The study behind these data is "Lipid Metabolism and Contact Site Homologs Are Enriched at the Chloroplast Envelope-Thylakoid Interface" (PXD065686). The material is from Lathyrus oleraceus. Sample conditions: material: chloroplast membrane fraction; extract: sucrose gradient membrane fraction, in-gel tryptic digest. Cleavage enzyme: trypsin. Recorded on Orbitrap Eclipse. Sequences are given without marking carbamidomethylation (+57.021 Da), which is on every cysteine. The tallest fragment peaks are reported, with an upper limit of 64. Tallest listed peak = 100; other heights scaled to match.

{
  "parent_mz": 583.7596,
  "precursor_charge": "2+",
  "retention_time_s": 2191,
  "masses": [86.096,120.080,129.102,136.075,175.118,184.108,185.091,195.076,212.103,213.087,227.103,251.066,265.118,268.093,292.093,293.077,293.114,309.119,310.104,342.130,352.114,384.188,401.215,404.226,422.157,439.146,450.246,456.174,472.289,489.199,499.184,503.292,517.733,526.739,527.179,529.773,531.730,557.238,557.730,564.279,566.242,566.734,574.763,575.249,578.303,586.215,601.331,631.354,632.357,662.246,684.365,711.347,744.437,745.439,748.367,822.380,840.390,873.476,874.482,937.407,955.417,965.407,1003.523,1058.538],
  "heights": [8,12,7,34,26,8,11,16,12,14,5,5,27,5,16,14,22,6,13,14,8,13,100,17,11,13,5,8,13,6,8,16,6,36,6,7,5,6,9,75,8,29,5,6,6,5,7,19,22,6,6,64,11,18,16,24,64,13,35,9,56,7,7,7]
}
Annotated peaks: immonium F = 120.08; immonium Y = 136.08; y1 = 175.12; a2 = 184.11; internal PD-CO = 185.09; b2-NH3 = 195.08; b2 = 212.10; internal PD = 213.09; internal PE = 227.10; b3-H2O = 309.12; b3-NH3 = 310.10; internal PDE = 342.13; y3-NH3 = 384.19; y3 = 401.22; b4-NH3 = 439.15; b4 = 456.17; internal PDEF = 489.20; y8-H2O++ = 517.73; y8++ = 526.74; y4 = 564.28; prec-NH3++ = 575.25; b5-NH3 = 586.22; y5 = 711.35; y6-H2O = 822.38; y6 = 840.39; y7-H2O = 937.41; y7 = 955.42
Assignment: NPDEFYPER
Match confidence: firm, 99%
PTMs: none
Formula: C52H71N13O18
Monoisotopic mass: 1165.5040 Da
Mass error: +0.6 ppm
Matched intensity: 60%
Bonds covered: 7 of 8
Neutral mass: 1165.505 Da